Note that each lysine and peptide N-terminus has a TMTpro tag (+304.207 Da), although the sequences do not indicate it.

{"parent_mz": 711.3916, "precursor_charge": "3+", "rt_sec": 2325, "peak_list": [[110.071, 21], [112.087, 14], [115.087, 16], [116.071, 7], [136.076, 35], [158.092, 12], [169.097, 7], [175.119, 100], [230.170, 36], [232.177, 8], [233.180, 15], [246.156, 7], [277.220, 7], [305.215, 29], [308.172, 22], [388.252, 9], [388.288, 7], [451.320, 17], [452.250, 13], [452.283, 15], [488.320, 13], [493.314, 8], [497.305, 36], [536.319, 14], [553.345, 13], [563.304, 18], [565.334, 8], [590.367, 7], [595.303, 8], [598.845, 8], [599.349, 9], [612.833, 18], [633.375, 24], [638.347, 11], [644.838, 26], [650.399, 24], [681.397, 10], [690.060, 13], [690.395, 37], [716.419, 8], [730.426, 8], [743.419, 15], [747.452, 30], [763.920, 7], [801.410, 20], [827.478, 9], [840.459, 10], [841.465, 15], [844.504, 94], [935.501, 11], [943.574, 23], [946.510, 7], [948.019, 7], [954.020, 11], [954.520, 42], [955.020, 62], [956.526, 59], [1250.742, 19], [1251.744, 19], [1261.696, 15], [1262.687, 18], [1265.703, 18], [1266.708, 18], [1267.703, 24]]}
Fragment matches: 175.119 [y1 +R] | 246.156 [y2 +A] | 553.345 [y5 +PPI] | 650.399 [y6 +P] | 747.452 [y7 +P] | 844.504 [y8 +P] | 943.574 [y9 +V] | 452.250 [b1 +M(ox)] | 595.303 [b7++] | 644.838 [b8++ +V] | 158.092 [y1-NH3] | 536.319 [y5-NH3] | 633.375 [y6-NH3] | 730.426 [y7-NH3] | 827.478 [y8-NH3] | 1250.742 [y12-NH3] | 638.347 [b3-CH4SO] | 801.410 [b4-CH4SO] | 935.501 [b14-NH3++] | 690.060 [prec-CH4SO+++] | 112.087 [imm(R-NH3)] | 136.076 [imm(Y)] | 305.215 [whole tag] | 1251.744 [y12-NH3 M+1]
Putative peptide: M(ox)YSYPARVPPPPPIAR (99%)
Mods: oxidation on M1 | Calculated monoisotopic mass: 2131.1573 Da | Precursor error: -2.0 ppm | Share of listed intensity explained: 45% | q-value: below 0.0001 | Organism: Homo sapiens | Precursor neutral mass: 2131.153 Da | Order not fixed by the main ion series: Y2-R7, P12-I14

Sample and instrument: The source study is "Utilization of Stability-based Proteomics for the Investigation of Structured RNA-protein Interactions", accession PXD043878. The sample was prepared from Homo sapiens. Sample conditions: strain: LNCaP; material: nuclear lysate. The proteins were cleaved with trypsin. Instrument: Orbitrap Exploris 480 (fragmentation by HCD).